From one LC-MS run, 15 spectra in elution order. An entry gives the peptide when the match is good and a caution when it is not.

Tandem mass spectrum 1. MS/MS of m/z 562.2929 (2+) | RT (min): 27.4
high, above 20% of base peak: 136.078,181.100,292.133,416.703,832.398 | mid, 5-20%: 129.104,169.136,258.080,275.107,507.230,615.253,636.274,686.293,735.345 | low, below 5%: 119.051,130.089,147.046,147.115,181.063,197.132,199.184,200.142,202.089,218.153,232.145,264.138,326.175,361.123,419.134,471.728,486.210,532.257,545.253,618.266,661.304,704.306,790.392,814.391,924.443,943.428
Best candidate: AKEQDYLEK
Chance of being right: 0.85
Next best: other (confidence 0.15)
PTMs: none | Monoisotopic mass: 1122.5557 Da | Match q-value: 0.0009 | Neutral mass: 1122.571 Da | Order taken from the database: A1-K2, E3-Y6, L7-E8
Interpreted peaks: 130.09 -> y1-NH3, 136.08 -> imm(Y), 147.12 -> y1, 200.14 -> b2, 735.35 -> b6, 924.44 -> y7

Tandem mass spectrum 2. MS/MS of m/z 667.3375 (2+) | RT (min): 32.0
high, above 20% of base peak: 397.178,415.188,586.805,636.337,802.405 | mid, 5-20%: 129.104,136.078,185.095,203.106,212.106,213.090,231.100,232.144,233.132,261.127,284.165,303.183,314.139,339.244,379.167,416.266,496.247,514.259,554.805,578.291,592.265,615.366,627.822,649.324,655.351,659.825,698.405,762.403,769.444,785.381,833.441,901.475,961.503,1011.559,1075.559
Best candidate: ETTTVPLKSNDE
Chance of being right: 0.90
PTMs: none | Monoisotopic mass: 1332.6409 Da | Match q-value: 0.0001 | Neutral mass: 1332.660 Da | Order taken from the database: E1-T2, P6-L7, K8-E12
Interpreted peaks: 203.11 -> a2, 213.09 -> b2-H2O, 231.10 -> b2, 314.14 -> b3-H2O, 415.19 -> b4-H2O, 514.26 -> b5-H2O, 592.27 -> y5, 785.38 -> y7-NH3, 802.41 -> y7, 901.48 -> y8

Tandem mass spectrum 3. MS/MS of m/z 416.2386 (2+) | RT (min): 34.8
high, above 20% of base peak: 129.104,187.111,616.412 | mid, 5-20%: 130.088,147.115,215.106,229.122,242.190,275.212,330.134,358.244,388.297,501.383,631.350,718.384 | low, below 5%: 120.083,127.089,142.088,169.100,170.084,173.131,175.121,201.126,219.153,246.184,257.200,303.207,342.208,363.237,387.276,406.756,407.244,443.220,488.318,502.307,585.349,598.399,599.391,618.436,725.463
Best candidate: ISEDVIR
Chance of being right: 0.85
Next best: other (confidence 0.15)
PTMs: none | Monoisotopic mass: 830.4498 Da | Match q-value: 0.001 | Neutral mass: 830.463 Da | Order taken from the database: V5-I6
Interpreted peaks: 173.13 -> a2, 175.12 -> y1, 201.13 -> b2, 387.28 -> y3, 502.31 -> y4, 631.35 -> y5, 718.38 -> y6
Probably mixed in: DVDLLKK (2+), giving 147.12 -> y1, 215.11 -> b2, 275.21 -> y2, 330.13 -> b3, 388.30 -> y3, 443.22 -> b4, 501.38 -> y4, 616.41 -> y5

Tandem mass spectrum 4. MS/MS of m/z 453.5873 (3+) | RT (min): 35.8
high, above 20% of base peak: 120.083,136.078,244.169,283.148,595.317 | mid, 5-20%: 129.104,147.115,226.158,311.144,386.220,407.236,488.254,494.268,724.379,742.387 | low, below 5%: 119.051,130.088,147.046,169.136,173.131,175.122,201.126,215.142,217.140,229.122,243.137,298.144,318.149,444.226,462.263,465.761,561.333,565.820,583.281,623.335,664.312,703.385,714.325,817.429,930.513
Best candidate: IDSILNSKPTDR
Chance of being right: 0.90
PTMs: none | Monoisotopic mass: 1357.7201 Da | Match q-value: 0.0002 | Neutral mass: 1357.740 Da | Order taken from the database: S3-I4, S7-K8, P9-D11
Interpreted peaks: 175.12 -> y1, 201.13 -> a2, 229.12 -> b2, 298.14 -> b3-H2O, 465.76 -> y8^2, 488.25 -> y4, 565.82 -> y10^2, 623.34 -> y11^2, 703.39 -> y6, 817.43 -> y7, 930.51 -> y8

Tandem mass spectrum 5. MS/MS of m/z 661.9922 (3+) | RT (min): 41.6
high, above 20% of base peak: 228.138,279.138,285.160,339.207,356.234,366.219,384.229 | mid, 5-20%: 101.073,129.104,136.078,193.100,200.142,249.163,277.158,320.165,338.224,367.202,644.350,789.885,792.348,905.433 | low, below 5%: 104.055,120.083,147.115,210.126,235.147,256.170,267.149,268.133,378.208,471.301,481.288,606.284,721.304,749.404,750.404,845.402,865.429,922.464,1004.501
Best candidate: LYEPFEDSKEHEGYLK
Chance of being right: 0.60
Next best: other (confidence 0.40)
Neutral mass: 1982.955 Da
Interpreted peaks: 120.08 -> imm(F), 136.08 -> imm(Y), 147.12 -> y1, 249.16 -> a2, 277.16 -> b2, 378.21 -> a3, 789.89 -> y13^2, 845.40 -> y14-H2O^2

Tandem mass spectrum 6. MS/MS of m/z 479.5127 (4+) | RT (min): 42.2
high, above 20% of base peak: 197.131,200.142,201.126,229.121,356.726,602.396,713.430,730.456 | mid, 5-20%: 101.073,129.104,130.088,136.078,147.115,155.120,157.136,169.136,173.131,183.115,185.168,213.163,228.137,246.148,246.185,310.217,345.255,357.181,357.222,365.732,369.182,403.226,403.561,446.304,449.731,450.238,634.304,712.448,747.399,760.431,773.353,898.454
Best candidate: EVDHVLQTSHAPEALLR
Chance of being right: 0.40
Next best: other (confidence 0.60)
Neutral mass: 1914.022 Da
Interpreted peaks: 201.13 -> a2, 229.12 -> b2

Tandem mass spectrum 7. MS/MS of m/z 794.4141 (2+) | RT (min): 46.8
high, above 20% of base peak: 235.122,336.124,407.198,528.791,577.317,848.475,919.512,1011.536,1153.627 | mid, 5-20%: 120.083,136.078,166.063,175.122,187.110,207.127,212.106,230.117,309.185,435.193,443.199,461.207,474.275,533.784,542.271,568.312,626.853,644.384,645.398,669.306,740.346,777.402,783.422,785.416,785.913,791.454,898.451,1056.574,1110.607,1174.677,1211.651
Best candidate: YGDVPHAGFGLGLER
Chance of being right: 0.99
PTMs: none | Monoisotopic mass: 1586.7841 Da | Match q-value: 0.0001 | Neutral mass: 1586.814 Da | Order taken from the database: Y1-D3, G10-L11, G12-E14
Interpreted peaks: 120.08 -> imm(F), 136.08 -> imm(Y), 175.12 -> y1, 207.13 -> internal PH-CO, 235.12 -> internal PH, 336.12 -> b3, 407.20 -> a4, 435.19 -> b4, 474.28 -> y4, 528.79 -> y10^2, 568.31 -> y11-H2O^2, 577.32 -> y11^2, 626.85 -> y12^2, 644.38 -> y6, 669.31 -> b6, 740.35 -> b7, 791.45 -> y7, 848.48 -> y8, 919.51 -> y9, 1056.57 -> y10, 1153.63 -> y11

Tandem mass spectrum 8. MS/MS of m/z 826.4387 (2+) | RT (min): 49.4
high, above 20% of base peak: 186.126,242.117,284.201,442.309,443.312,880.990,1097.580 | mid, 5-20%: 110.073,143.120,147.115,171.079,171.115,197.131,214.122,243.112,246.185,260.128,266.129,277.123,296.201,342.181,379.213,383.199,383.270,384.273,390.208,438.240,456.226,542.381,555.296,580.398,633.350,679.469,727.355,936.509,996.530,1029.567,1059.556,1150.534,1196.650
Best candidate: NVNQVTGLVGTMYQK
Chance of being right: 0.98
PTMs: none | Monoisotopic mass: 1650.8399 Da | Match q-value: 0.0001 | Neutral mass: 1650.863 Da | Order taken from the database: N1-V2, N3-Q4, G7-V9, G10-M12, Y13-Q14
Interpreted peaks: 147.12 -> y1, 186.13 -> a2, 214.12 -> b2, 342.18 -> internal VNQ, 438.24 -> y3, 456.23 -> b4, 555.30 -> b5, 727.36 -> y6, 996.53 -> y9, 1097.58 -> y10, 1196.65 -> y11

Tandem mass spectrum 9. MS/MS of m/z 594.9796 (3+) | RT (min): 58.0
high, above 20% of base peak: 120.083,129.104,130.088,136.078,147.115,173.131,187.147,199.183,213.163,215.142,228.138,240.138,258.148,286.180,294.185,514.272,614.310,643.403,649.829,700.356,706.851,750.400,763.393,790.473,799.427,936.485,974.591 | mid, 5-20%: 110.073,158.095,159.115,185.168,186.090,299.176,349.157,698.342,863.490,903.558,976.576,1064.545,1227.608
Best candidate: GSLLNAYQHVWGYFK
Chance of being right: 0.99
PTMs: none | Monoisotopic mass: 1781.8889 Da | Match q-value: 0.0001 | Neutral mass: 1781.917 Da | Order taken from the database: G1-L3, G12-Y13
Interpreted peaks: 110.07 -> imm(H), 120.08 -> imm(F), 129.10 -> y1-H2O, 130.09 -> y1-NH3, 136.08 -> imm(Y), 147.12 -> y1, 158.10 -> internal NA-CO, 186.09 -> internal NA, 228.14 -> internal LN, 240.14 -> b3-H2O, 258.15 -> b3, 294.19 -> y2, 299.18 -> internal LNA, 349.16 -> internal NAY, 514.27 -> y4, 614.31 -> y9^2, 649.83 -> y10^2, 698.34 -> y11-NH3^2, 700.36 -> y5, 706.85 -> y11^2, 763.39 -> y12^2, 799.43 -> y6, 936.49 -> y7, 1064.55 -> y8, 1227.61 -> y9

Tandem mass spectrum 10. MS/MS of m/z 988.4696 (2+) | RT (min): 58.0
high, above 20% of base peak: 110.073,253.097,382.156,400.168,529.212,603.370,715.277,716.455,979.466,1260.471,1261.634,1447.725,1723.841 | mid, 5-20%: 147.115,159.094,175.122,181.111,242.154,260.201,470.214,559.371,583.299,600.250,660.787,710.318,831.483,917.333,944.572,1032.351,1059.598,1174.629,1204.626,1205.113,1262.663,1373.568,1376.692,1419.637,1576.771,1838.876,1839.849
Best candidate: HDFEADSDDLDIPAFLR
Chance of being right: 0.99
PTMs: none | Monoisotopic mass: 1974.8959 Da | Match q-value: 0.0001 | Neutral mass: 1974.925 Da | Order taken from the database: P13-L16
Interpreted peaks: 110.07 -> imm(H), 175.12 -> y1, 253.10 -> b2, 382.16 -> b3-H2O, 400.17 -> b3, 529.21 -> b4, 600.25 -> b5, 603.37 -> y5, 715.28 -> b6, 716.46 -> y6, 831.48 -> y7, 917.33 -> b8, 944.57 -> y8, 979.47 -> precursor-H2O^2, 1059.60 -> y9, 1174.63 -> y10, 1260.47 -> b11, 1373.57 -> b12, 1376.69 -> y12, 1447.73 -> y13, 1576.77 -> y14, 1723.84 -> y15, 1838.88 -> y16

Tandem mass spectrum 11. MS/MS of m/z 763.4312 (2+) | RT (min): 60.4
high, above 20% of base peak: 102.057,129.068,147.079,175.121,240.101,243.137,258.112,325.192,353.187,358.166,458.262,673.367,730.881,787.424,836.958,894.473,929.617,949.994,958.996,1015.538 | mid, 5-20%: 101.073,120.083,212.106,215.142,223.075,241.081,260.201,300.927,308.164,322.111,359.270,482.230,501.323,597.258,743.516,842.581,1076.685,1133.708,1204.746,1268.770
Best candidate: SSM[+15.9949]AGFSVLTAVVLK
Chance of being right: 0.90
PTMs: oxidation on M3 | Monoisotopic mass: 1524.8222 Da | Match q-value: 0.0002 | Neutral mass: 1524.848 Da | Order taken from the database: S1-M3, L9-V12, L14-K15
Interpreted peaks: 120.08 -> imm(F), 147.08 -> a2, 258.11 -> b3-CH4SO, 260.20 -> y2, 322.11 -> b3, 359.27 -> y3, 743.52 -> y7, 842.58 -> y8, 929.62 -> y9, 1076.69 -> y10, 1133.71 -> y11, 1204.75 -> y12

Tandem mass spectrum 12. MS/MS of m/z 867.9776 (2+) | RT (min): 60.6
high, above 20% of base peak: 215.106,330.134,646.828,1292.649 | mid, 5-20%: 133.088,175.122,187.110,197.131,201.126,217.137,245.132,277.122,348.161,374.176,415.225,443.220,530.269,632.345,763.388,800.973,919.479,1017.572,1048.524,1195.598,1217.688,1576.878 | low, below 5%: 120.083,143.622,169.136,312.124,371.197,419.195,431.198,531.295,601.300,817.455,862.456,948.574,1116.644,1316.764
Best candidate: FEAAVTVSISELEAIR
Chance of being right: 0.90
PTMs: none | Monoisotopic mass: 1733.9200 Da | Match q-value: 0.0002 | Neutral mass: 1733.941 Da | Order taken from the database: F1-E2, S8-I9, S10-I15
Interpreted peaks: 120.08 -> imm(F), 175.12 -> y1, 277.12 -> b2, 348.16 -> b3, 419.20 -> b4, 601.30 -> b6-H2O, 817.46 -> y7, 1017.57 -> y9, 1116.64 -> y10, 1217.69 -> y11, 1316.76 -> y12
Probably mixed in: DVDIPFEGVMTNIER (2+), giving 215.11 -> b2, 330.13 -> b3, 443.22 -> b4, 531.30 -> y4, 632.35 -> y5, 763.39 -> y6, 862.46 -> y7, 919.48 -> y8, 1048.52 -> y9, 1195.60 -> y10, 1292.65 -> y11

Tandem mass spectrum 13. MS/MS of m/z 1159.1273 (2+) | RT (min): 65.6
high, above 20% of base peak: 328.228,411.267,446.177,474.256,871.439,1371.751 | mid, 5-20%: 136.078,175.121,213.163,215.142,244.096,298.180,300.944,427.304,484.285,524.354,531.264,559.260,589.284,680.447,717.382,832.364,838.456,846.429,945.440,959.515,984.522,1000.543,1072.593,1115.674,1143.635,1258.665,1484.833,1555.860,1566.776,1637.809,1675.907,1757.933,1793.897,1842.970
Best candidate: SPLLIGVAAESNM[+15.9949]LASDAMAVIK
Chance of being right: 0.30
Next best: SPLLIGVAAESNMLASDAM[+15.9949]AVIK (confidence 0.30); other (confidence 0.40)
Too few site-determining ions to place the modification firmly.
Neutral mass: 2316.240 Da
Interpreted peaks, taking the likeliest candidate: 298.18 -> b3, 411.27 -> b4, 524.35 -> b5, 680.45 -> b7, 1566.78 -> y15, 1637.81 -> y16, 1793.90 -> y18
Probably mixed in: MADQISDAILDAILEKDPMAR (2+), giving 175.12 -> y1, 446.18 -> b4, 474.26 -> y4, 559.26 -> b5, 589.28 -> y5, 717.38 -> y6, 832.36 -> b8, 846.43 -> y7, 959.52 -> y8, 1072.59 -> y9, 1143.64 -> y10, 1258.67 -> y11, 1371.75 -> y12, 1484.83 -> y13, 1757.93 -> y16

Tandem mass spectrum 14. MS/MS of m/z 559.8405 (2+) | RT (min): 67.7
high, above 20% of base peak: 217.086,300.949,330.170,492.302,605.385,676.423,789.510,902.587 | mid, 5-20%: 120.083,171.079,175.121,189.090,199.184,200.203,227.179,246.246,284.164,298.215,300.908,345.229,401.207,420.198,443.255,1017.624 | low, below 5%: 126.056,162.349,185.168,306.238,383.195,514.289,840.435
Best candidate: TDILAIFGIR
Chance of being right: 0.99
PTMs: none | Monoisotopic mass: 1117.6495 Da | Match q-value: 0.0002 | Neutral mass: 1117.666 Da | Order taken from the database: G8-I9
Interpreted peaks: 120.08 -> imm(F), 175.12 -> y1, 189.09 -> a2, 199.18 -> internal IL-CO, 217.09 -> b2, 227.18 -> internal IL, 298.22 -> internal ILA, 330.17 -> b3, 345.23 -> y3, 443.26 -> b4, 492.30 -> y4, 514.29 -> b5, 605.39 -> y5, 676.42 -> y6, 789.51 -> y7, 902.59 -> y8, 1017.62 -> y9

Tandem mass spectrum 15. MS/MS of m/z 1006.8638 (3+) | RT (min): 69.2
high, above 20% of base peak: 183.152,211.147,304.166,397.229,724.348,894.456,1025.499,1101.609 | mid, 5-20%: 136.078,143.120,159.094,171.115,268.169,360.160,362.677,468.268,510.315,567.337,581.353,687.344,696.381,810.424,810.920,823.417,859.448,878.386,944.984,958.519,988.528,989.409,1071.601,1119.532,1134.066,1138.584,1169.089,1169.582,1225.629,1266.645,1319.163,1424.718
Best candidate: KIFDDANALLPFDLVDIIQNGSDEDLK
Chance of being right: 0.45
Next best: other (confidence 0.55)
Neutral mass: 3017.570 Da
Interpreted peaks: 894.46 -> b16^2, 988.53 -> b9, 1101.61 -> b10

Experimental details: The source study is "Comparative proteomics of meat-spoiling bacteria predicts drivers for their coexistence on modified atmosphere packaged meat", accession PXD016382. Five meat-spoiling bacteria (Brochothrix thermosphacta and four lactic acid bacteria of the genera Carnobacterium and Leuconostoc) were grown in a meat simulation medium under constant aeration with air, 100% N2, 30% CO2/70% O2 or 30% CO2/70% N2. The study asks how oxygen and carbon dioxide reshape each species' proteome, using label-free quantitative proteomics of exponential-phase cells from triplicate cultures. Proteolytic enzyme: trypsin. The spectra come from Q Exactive HF-X, and fragmentation was by HCD.